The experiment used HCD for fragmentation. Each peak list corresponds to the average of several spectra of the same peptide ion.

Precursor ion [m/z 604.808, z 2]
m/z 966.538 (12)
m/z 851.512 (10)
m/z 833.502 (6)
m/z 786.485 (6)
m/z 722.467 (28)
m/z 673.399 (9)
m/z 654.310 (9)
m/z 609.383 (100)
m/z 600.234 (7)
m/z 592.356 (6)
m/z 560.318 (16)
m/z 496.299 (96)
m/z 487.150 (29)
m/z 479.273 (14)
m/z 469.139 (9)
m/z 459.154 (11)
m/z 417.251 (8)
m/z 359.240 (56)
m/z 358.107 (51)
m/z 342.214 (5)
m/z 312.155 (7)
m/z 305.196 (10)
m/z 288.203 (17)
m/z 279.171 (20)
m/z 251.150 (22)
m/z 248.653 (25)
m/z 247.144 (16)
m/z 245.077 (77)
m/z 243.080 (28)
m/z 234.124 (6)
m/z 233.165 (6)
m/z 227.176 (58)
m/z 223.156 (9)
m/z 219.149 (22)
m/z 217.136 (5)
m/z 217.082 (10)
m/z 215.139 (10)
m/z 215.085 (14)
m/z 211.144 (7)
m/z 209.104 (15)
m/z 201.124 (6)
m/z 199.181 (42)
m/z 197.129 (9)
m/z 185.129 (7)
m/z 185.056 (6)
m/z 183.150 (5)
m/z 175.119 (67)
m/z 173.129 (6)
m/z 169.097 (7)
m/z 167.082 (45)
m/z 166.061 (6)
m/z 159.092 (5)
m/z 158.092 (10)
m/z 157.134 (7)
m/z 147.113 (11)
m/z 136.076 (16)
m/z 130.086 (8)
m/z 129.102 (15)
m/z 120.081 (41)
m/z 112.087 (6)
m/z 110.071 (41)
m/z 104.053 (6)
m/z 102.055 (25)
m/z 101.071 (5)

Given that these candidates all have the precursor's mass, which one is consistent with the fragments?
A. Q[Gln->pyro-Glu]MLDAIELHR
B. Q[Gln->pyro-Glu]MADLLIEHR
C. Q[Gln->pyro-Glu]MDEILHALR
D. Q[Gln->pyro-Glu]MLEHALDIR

Candidate C.

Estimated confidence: 0.99
Marked peaks: [(102.06, "E immonium"), (104.05, "M immonium"), (110.07, "H immonium"), (112.09, "R-NH3 immonium"), (157.13, "int AL-CO"), (158.09, "y1-NH3"), (175.12, "y1"), (185.13, "int AL"), (199.18, "int IL-CO"), (209.10, "int HA"), (215.09, "a2"), (217.08, "int DE-CO"), (223.16, "int LH-CO"), (227.18, "int IL"), (243.08, "b2"), (245.08, "int DE"), (251.15, "int LH"), (288.20, "y2"), (305.20, "y5^2"), (342.21, "y3-NH3"), (358.11, "b3"), (359.24, "y3"), (417.25, "y7-H2O^2"), (459.15, "a4"), (469.14, "b4-H2O"), (479.27, "y4-NH3"), (487.15, "b4"), (496.30, "y4"), (592.36, "y5-NH3"), (600.23, "b5"), (609.38, "y5"), (722.47, "y6"), (833.50, "y7-H2O"), (851.51, "y7"), (966.54, "y8")]